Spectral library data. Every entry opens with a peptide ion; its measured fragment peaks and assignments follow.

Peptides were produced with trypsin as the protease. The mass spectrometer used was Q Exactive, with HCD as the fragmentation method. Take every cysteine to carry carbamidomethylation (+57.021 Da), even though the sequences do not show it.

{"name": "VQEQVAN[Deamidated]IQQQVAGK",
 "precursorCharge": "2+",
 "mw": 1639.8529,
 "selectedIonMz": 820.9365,
 "mass": [117.102, 120.081, 129.102, 136.075, 143.118, 147.113, 175.119, 204.135, 211.108, 228.134, 229.118, 240.098, 258.108, 275.171, 299.171, 300.155, 357.177, 408.225, 485.230, 521.313, 527.282, 584.304, 630.359, 675.345, 758.421, 786.376, 802.350, 803.339, 811.394, 811.897, 812.412, 871.510, 956.499, 986.526, 1038.459, 1057.565, 1156.634, 1284.691, 1313.551, 1413.728],
 "rel_int": [19, 17, 34, 20, 21, 17, 43, 35, 24, 88, 17, 15, 27, 43, 15, 19, 35, 18, 32, 19, 16, 20, 16, 17, 28, 15, 20, 37, 21, 26, 23, 21, 29, 42, 15, 100, 47, 18, 16, 39],
 "label": ["", "", "y1-H2O", "", "", "y1", "", "y2", "b2-NH3", "b2", "int N[Deamidated]I", "int QE-H2O", "int QE", "y3", "int QVA", "int AN[Deamidated]I", "b3", "", "b4", "", "", "b5", "y6", "", "y7", "", "", "", "", "", "precursor-NH3 2+", "", "", "y9", "", "y10", "y11", "y12", "", "y13"]}
Match confidence: confident

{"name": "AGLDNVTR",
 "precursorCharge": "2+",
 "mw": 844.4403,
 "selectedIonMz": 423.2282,
 "mass": [70.066, 72.082, 74.061, 84.045, 84.082, 86.097, 96.822, 101.071, 120.081, 129.066, 129.102, 136.076, 143.118, 147.113, 165.102, 169.133, 171.113, 175.119, 185.165, 201.123, 214.155, 217.137, 229.117, 242.150, 276.166, 300.654, 359.198, 375.235, 388.218, 489.277, 520.308, 520.805, 568.276, 569.272, 584.324, 587.303, 600.295, 604.305, 717.388, 774.416],
 "rel_int": [31, 7, 5, 4, 6, 100, 8, 11, 27, 7, 7, 4, 15, 3, 7, 17, 6, 16, 5, 4, 5, 11, 6, 4, 11, 9, 4, 10, 7, 18, 6, 7, 7, 4, 4, 4, 8, 33, 4, 6],
 "label": ["", "Imm-V", "Imm-T", "", "", "Imm-L/I", "", "a2", "", "b2", "", "", "int GL-CO", "", "", "", "int GL", "y1", "", "int VT", "a3", "", "int LD", "b3", "y2", "", "y6 2+", "y3", "", "y4", "", "", "", "", "", "", "", "y5", "y6", "y7"]}
Match confidence: confident

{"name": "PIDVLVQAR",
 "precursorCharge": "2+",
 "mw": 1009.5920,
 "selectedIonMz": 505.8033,
 "mass": [70.066, 72.082, 84.045, 84.081, 86.097, 89.060, 96.818, 102.055, 120.081, 127.087, 129.102, 133.086, 136.076, 155.081, 175.119, 177.101, 183.149, 211.144, 326.171, 374.215, 392.181, 409.706, 425.239, 448.880, 463.552, 463.884, 473.283, 485.889, 486.219, 491.893, 492.228, 494.559, 500.564, 500.896, 501.225, 586.367, 685.434, 800.461, 857.452, 913.543],
 "rel_int": [100, 15, 6, 7, 36, 10, 15, 5, 15, 19, 8, 6, 10, 9, 19, 11, 89, 24, 33, 8, 6, 5, 10, 9, 8, 8, 22, 10, 10, 20, 10, 7, 28, 29, 7, 32, 21, 81, 20, 16],
 "label": ["Imm-P", "Imm-V", "Imm-Q-NH3", "", "Imm-L/I", "", "", "", "", "", "", "", "", "", "y1", "", "a2", "b2", "b3", "y3", "", "", "b4", "", "", "", "y4", "", "", "", "", "", "", "", "", "y5", "y6", "y7", "", "y8"]}
Match confidence: confident

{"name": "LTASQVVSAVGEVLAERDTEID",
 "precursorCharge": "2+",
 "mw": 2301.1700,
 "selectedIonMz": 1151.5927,
 "mass": [244.092, 268.165, 285.155, 287.136, 343.161, 386.202, 483.258, 487.250, 501.265, 510.217, 582.325, 586.324, 600.336, 609.285, 681.393, 699.406, 740.391, 748.343, 773.414, 839.459, 857.474, 877.383, 948.424, 956.544, 978.463, 1030.556, 1061.509, 1129.619, 1142.587, 1160.577, 1228.698, 1289.619, 1346.643, 1445.711, 1516.745, 1603.780, 1702.850, 1728.947, 1801.914, 1845.966],
 "rel_int": [12, 11, 11, 11, 11, 10, 11, 12, 15, 12, 26, 10, 33, 16, 15, 21, 14, 18, 13, 16, 16, 18, 36, 14, 21, 17, 28, 18, 11, 18, 11, 12, 100, 51, 34, 91, 63, 34, 19, 12],
 "label": ["", "b3-H2O", "", "int ASQ", "", "int ASQV", "b5-H2O", "", "b5", "", "b6-H2O", "", "b6", "", "b7-H2O", "b7", "", "y6", "", "b9-H2O", "b9", "y7", "y8", "b10", "", "", "y9", "", "", "y10", "", "y11", "y12", "y13", "y14", "y15", "y16", "", "y17", ""]}
Match confidence: confident